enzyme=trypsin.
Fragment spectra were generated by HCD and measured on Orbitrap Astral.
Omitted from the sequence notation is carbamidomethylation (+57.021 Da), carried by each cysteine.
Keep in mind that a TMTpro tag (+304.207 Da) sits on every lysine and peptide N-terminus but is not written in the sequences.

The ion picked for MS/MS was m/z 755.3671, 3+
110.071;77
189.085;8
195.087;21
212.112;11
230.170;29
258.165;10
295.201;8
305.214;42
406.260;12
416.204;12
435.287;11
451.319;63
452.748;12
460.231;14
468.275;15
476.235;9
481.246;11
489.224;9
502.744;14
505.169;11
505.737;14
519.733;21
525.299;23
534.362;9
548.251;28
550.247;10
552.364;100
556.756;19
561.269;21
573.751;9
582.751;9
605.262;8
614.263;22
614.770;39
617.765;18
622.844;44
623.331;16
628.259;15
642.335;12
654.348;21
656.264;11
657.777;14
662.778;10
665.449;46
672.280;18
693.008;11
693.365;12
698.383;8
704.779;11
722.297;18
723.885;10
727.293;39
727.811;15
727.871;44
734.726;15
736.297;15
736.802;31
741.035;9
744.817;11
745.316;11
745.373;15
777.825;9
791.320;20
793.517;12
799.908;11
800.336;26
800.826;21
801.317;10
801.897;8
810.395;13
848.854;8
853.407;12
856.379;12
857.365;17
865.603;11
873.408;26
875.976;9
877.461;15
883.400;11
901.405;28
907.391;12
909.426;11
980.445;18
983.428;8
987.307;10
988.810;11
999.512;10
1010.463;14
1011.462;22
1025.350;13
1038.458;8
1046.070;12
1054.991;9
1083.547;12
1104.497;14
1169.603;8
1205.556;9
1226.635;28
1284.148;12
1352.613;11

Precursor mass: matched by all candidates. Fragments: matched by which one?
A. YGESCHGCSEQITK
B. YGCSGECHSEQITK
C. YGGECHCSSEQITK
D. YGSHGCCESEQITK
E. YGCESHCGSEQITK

A
Matched ions (b and y): 17 for A, 10 for B, 10 for C, 10 for D and 14 for E.

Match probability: 0.99
Explained peaks:
- 110.071: H immonium
- 305.214: intact tag
- 451.319: y1
- 468.275: b1
- 505.169: internal CSEQ
- 519.733: b6++
- 525.299: b2
- 534.362: y2-H2O
- 548.251: b7++
- 552.364: y2
- 628.259: b8++
- 654.348: b3
- 662.778: b9-H2O++
- 665.449: y3
- 727.293: b10-H2O++
- 736.297: b10++
- 791.320: b11-H2O++
- 793.517: y4
- 800.336: b11++
- 873.408: a5
- 883.400: b5-H2O
- 901.405: b5
- 907.391: b13++
- 1010.463: a6
- 1038.458: b6
- 1169.603: y7
- 1226.635: y8